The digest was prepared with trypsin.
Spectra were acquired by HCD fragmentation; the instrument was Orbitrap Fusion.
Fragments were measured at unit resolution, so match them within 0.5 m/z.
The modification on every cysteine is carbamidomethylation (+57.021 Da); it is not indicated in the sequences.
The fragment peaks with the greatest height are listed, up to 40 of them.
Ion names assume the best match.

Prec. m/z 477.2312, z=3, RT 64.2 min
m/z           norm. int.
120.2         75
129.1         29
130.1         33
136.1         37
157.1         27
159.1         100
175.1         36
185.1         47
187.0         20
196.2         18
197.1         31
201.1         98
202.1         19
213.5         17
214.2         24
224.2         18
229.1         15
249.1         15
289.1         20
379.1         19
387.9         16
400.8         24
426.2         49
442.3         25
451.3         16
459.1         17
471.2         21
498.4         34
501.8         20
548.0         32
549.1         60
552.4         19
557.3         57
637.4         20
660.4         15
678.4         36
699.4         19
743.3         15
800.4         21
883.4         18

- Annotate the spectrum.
  - 159.1: imm W
- 557.3: y4
- 426.2: y3
- 175.1: y1
- 157.1: y1-18
- 442.3: y7-18^2
- 214.2: a2
- 400.8: y6^2
- 800.4: y6
- 471.2: precursor-18^3
- 289.1: y2
- 501.8: y8^2
- 224.2: b2-18
- 883.4: y7-18
- 451.3: y7^2
- 743.3: y5

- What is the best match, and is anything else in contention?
  QLWTTGWMHNR
Probability correct: 99%

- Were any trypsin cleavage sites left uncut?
  Zero missed sites.

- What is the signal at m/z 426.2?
  Assignment for m/z 426.2: y3, i.e. the last 3 residues (HNR), charge 1+.

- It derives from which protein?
  DNA photolyase family protein (N4G62_01560, A0ABU5LLA2, Sphingomonas sanguinis), residues 323 to 333; the same sequence is also encoded elsewhere (other genes: 2).